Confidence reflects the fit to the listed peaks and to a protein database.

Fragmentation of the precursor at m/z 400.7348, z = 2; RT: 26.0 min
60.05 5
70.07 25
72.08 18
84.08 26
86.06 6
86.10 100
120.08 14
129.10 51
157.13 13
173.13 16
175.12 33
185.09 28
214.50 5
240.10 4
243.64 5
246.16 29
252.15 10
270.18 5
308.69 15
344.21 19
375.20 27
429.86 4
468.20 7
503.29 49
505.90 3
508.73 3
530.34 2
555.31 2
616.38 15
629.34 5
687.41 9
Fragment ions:
* 175.12 = y1 +R
* 246.16 = y2 +A
* 375.20 = y3 +E
* 503.29 = y4 +K
* 252.15 = y4^2
* 616.38 = y5 +L
* 308.69 = y5^2
* 687.41 = y6 +A
* 344.21 = y6^2
* 185.09 = b2 +[Acetyl]-AA
* 555.31 = b5 +LKE
* 243.64 = y4-NH3^2
* 86.06 = a1
* 270.18 = a3
* 84.08 = K-NH3 immonium
* 86.10 = L/I immonium
Suggested sequence: [Acetyl]-AALKEAR
Match probability: 99%
Formula: C34H61N11O11
Explained intensity: 68%
Bonds covered: 6 of 6
Precursor neutral mass: 799.455 Da

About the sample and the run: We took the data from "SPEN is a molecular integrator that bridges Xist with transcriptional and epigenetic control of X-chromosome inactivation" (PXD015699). Sample organism: Mus musculus. Experimental condition: material: nuclear extract; extract: GFP-trap immunoprecipitate. For digestion, trypsin was used. Fragmentation was carried out by HCD, with Q Exactive HF-X as the instrument.